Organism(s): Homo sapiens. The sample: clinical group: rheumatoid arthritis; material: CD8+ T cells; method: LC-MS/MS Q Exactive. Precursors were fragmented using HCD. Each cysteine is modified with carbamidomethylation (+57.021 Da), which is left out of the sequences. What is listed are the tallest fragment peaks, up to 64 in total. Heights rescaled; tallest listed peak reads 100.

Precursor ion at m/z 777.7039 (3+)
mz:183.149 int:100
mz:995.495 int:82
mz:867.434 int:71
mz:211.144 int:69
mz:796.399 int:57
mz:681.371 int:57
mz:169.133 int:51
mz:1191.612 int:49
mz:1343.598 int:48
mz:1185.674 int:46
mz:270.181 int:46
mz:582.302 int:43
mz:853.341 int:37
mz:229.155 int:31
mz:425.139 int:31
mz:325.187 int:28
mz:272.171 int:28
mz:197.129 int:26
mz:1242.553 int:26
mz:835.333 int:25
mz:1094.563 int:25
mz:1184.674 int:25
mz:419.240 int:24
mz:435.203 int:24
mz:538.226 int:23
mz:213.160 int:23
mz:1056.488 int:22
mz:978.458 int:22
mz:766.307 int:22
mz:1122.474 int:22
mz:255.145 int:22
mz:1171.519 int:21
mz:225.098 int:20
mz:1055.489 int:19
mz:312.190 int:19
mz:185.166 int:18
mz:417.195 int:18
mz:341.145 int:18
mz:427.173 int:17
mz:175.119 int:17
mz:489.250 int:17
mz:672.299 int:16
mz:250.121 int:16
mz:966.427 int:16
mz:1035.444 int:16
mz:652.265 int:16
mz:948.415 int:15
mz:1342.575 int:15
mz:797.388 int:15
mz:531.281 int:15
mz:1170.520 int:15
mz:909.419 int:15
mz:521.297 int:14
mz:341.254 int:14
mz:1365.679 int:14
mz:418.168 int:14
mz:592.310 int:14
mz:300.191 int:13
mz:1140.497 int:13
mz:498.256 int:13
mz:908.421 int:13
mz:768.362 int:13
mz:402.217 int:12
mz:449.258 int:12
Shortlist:
  DDGHLNNSLSSPVQADVYFPR | firm
Molecular formula: C101H151N29O35
Calculated monoisotopic mass: 2330.0927 Da
Mass error: -1.2 ppm
Matched intensity: 55%
Backbone bonds with an ion: 16 of 20
Protein: Galectin-related protein (LGALSL, Q3ZCW2)
Protein positions: 15-35
Protein's organism: Homo sapiens
Observed mass: 2330.090 Da
Peak assignments: 995.495 -> y8, 867.434 -> y7, 796.399 -> y6, 681.371 -> y5, 169.133 -> int PV-CO, 1191.612 -> y10, 582.302 -> y4, 853.341 -> b8, 425.139 -> b4, 325.187 -> int PVQ, 272.171 -> y2, 197.129 -> int PV, 835.333 -> b8-H2O, 1094.563 -> y9, 419.240 -> y3, 538.226 -> b5, 978.458 -> y8-NH3, 766.307 -> b7, 1122.474 -> b11-H2O, 255.145 -> y2-NH3, 427.173 -> b8++, 175.119 -> y1, 489.250 -> y8-H2O++, 966.427 -> b9, 1035.444 -> b10-H2O, 652.265 -> b6, 948.415 -> b9-H2O, 1365.679 -> y12, 418.168 -> b8-H2O++, 1140.497 -> b11, 498.256 -> y8++, 768.362 -> b15++, 402.217 -> y3-NH3